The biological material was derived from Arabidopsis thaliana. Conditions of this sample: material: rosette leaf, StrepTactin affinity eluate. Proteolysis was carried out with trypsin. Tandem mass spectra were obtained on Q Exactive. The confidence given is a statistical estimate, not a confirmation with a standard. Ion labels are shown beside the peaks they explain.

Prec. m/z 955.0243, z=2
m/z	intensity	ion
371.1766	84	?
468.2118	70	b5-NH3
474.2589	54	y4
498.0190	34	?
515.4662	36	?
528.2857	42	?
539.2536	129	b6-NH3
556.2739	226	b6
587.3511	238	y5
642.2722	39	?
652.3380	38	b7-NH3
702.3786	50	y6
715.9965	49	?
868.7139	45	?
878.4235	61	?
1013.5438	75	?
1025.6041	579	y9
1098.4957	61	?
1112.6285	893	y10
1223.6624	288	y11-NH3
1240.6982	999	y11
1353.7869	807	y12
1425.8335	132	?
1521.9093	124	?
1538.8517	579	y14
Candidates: {"DAALNAIQSPLLDIGIER": "90%"}
Mass error: +1.3 ppm | Intensity explained: 86%